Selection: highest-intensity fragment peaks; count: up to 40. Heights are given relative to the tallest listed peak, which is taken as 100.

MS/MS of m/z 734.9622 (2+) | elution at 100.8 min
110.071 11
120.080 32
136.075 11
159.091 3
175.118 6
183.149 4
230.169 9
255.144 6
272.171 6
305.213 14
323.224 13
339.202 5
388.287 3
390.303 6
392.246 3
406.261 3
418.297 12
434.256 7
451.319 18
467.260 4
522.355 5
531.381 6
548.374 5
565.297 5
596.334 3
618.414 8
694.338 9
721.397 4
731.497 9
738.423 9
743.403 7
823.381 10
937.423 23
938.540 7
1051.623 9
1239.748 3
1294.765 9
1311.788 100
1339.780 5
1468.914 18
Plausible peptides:
#1 [TMTpro]-LLSLPIQQPR (0.99)
Mods: a TMTpro tag on the N-terminus | Calculated monoisotopic mass: 1467.9098 Da | Precursor mass error: +0.0 ppm | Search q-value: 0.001 | Source protein: CMP-N-acetylneuraminate-beta-galactosamide-alpha-2,3-sialyltransferase 4 (St3gal4, Q91Y74) | Species: Mus musculus | Observed mass: 1467.910 Da | Order taken from the database: P5-Q8
Identified fragments: [(175.12, "y1"), (255.14, "y2-17"), (272.17, "y2"), (305.21, "tag ion"), (339.20, "internal PIQ"), (390.30, "a1"), (418.30, "b1"), (467.26, "internal PIQQ"), (531.38, "b2"), (618.41, "b3"), (721.40, "y6-17"), (731.50, "b4"), (738.42, "y6"), (938.54, "y8"), (1051.62, "y9"), (1468.91, "precursor")]

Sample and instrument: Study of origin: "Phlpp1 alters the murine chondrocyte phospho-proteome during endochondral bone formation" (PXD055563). Organism(s): Mus musculus. Conditions of this sample: material: chondrocytes; extract: total protein (unenriched); fraction: 11. Cleavage enzyme: trypsin. Instrument | Orbitrap Fusion Lumos.